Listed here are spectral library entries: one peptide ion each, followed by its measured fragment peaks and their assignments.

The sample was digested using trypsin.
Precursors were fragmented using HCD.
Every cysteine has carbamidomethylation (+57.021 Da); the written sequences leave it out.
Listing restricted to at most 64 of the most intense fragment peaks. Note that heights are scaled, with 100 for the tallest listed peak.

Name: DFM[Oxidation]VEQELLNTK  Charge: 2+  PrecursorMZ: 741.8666
110.071 -- 13
120.048 -- 15
120.081 -- 49 = F immonium
129.102 -- 11 = y1-H2O
130.050 -- 56
136.076 -- 13
147.076 -- 100
147.112 -- 15 = y1
148.042 -- 7
171.149 -- 11
187.108 -- 7
199.143 -- 15
214.086 -- 7
219.116 -- 32 = int(M[Oxidation]V-CO)
235.107 -- 51 = a2
245.094 -- 7 = b2-H2O
246.145 -- 28
247.111 -- 15 = int(M[Oxidation]V)
248.160 -- 29 = y2
258.108 -- 8 = int(EQ)
263.102 -- 42 = b2
323.105 -- 7
334.139 -- 10
345.175 -- 12 = y3-NH3
346.139 -- 18 = b3-CH4SO
362.204 -- 51 = y3
369.141 -- 7
376.155 -- 9 = int(M[Oxidation]VE)
392.124 -- 15 = b3-H2O
410.137 -- 99 = b3
475.287 -- 39 = y4
482.224 -- 8
486.218 -- 7 = int(VEQE)
487.722 -- 7
502.229 -- 11
509.201 -- 10 = b4
519.241 -- 7
563.224 -- 20
574.253 -- 7 = b5-CH4SO
588.370 -- 25 = y5
634.260 -- 32
675.332 -- 8
691.291 -- 7
709.859 -- 12 = prec-CH4SO²⁺
717.296 -- 9
717.413 -- 23 = y6
735.307 -- 64
806.368 -- 10
827.456 -- 8 = y7-H2O
828.442 -- 23 = y7-NH3
845.473 -- 36 = y7
903.400 -- 25
956.502 -- 20 = y8-H2O
974.514 -- 91 = y8
975.503 -- 29
1056.550 -- 9 = y9-NH3
1073.583 -- 69 = y9
1121.495 -- 7
1156.608 -- 10
1218.516 -- 7
1220.595 -- 9
1232.583 -- 7
1236.531 -- 35
1296.592 -- 8
Est. probability: 0.90

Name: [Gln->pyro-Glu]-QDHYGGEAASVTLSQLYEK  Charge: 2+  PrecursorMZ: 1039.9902
110.072 -- 14 = H immonium
129.103 -- 16 = y1-H2O
130.086 -- 7 = y1-NH3
136.076 -- 17 = Y immonium
147.113 -- 25 = y1
178.351 -- 7
216.098 -- 7 = int(SQ)
258.145 -- 21 = y2-H2O
276.156 -- 21 = y2
303.315 -- 12
329.183 -- 7 = int(LSQ)
336.130 -- 21 = a3
364.125 -- 100 = b3
416.286 -- 16
439.217 -- 40 = y3
499.193 -- 51 = a4
510.256 -- 12
527.187 -- 43 = b4
531.156 -- 9
549.170 -- 8
552.304 -- 26 = y4
584.212 -- 25 = b5
591.244 -- 13 = b12-H2O²⁺
600.254 -- 13 = b12²⁺
641.228 -- 28 = b6
647.791 -- 12 = b13-H2O²⁺
680.362 -- 11 = y5
682.305 -- 11
700.308 -- 8 = b14²⁺
742.280 -- 10 = a7
767.392 -- 34 = y6
770.271 -- 65 = b7
821.377 -- 9
841.310 -- 43 = b8
880.486 -- 18 = y7
912.347 -- 37 = b9
926.949 -- 8 = y17²⁺
927.466 -- 15
981.343 -- 12
981.555 -- 35
982.527 -- 17
999.388 -- 15 = b10
1030.989 -- 17 = prec-H2O²⁺
1031.487 -- 24 = prec-NH3²⁺
1080.430 -- 20 = b11-H2O
1098.454 -- 17 = b11
1167.615 -- 37 = y10
1181.465 -- 14 = b12-H2O
1199.505 -- 13 = b12
1224.583 -- 8
1238.660 -- 32 = y11
1294.577 -- 14 = b13-H2O
1309.705 -- 35 = y12
1312.584 -- 10 = b13
1381.606 -- 11 = b14-H2O
1438.713 -- 11
1495.779 -- 9 = y14
1496.781 -- 12 = y14 iso1
1509.659 -- 8 = b15-H2O
1528.687 -- 15
1552.797 -- 43 = y15
1641.749 -- 8
1716.837 -- 12
1804.818 -- 9
Est. probability: 0.99

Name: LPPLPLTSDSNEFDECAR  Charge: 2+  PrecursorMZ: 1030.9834
120.081 -- 10 = F immonium
120.988 -- 4
126.055 -- 4
129.102 -- 4
136.076 -- 7
137.277 -- 5
147.114 -- 5
174.812 -- 5
175.120 -- 5 = y1
183.149 -- 48 = a2
200.138 -- 8
206.112 -- 4
211.144 -- 39 = b2
226.120 -- 5
228.134 -- 6
256.129 -- 5
276.134 -- 16
303.325 -- 7
308.196 -- 59 = b3
356.193 -- 8
381.175 -- 6
390.176 -- 15
393.286 -- 20 = a4
421.282 -- 28 = b4
440.194 -- 4
475.269 -- 7
500.190 -- 5
503.258 -- 7
518.334 -- 8 = b5
520.250 -- 5
529.754 -- 5
530.258 -- 6
535.230 -- 16 = y4
556.236 -- 5
631.311 -- 5
657.316 -- 9
778.351 -- 6
795.394 -- 6
812.334 -- 5 = y14-NH3²⁺
820.843 -- 17 = y14²⁺
904.434 -- 8
907.426 -- 6
912.098 -- 5
965.955 -- 6
974.442 -- 100 = y17²⁺
1000.439 -- 6
1013.490 -- 6
1014.477 -- 8
1058.511 -- 17
1093.522 -- 7
1127.436 -- 16 = y9
1242.454 -- 5 = y10
1257.588 -- 6
1258.604 -- 7
1313.633 -- 23
1329.495 -- 12 = y11
1430.547 -- 19 = y12
1640.682 -- 65 = y14
1850.841 -- 23 = y16
Est. probability: 0.99

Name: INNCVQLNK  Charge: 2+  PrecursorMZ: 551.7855
102.055 -- 18
110.071 -- 74
120.081 -- 42
129.102 -- 81 = y1-H2O
130.086 -- 34 = y1-NH3
136.075 -- 34
147.113 -- 61 = y1
175.071 -- 31
175.119 -- 27
183.113 -- 21
185.092 -- 13
187.144 -- 25
201.123 -- 52
203.067 -- 15
213.087 -- 28
215.139 -- 15
218.149 -- 13
226.120 -- 14
228.134 -- 23 = b2
229.117 -- 15
234.123 -- 23
251.150 -- 16
258.146 -- 21
260.195 -- 46
261.156 -- 27 = y2
274.187 -- 100
276.155 -- 22
292.129 -- 56
294.153 -- 12
299.099 -- 12
317.109 -- 18
365.219 -- 12
374.241 -- 17 = y3
390.247 -- 29
397.179 -- 12
441.707 -- 25
473.706 -- 22
488.252 -- 12
490.202 -- 14
502.210 -- 14 = b4
502.297 -- 21 = y4
505.276 -- 15
534.255 -- 47
542.779 -- 12 = prec-H2O²⁺
547.715 -- 20
588.256 -- 18
596.242 -- 75
601.364 -- 14 = y5
616.313 -- 14
620.298 -- 17
662.308 -- 30
669.773 -- 12
735.326 -- 26
745.345 -- 40
746.359 -- 12
761.396 -- 22 = y6
809.338 -- 22
850.347 -- 23
875.427 -- 56 = y7
888.409 -- 13
979.397 -- 24
989.474 -- 40 = y8
1000.450 -- 14
1094.415 -- 46
Est. probability: 0.99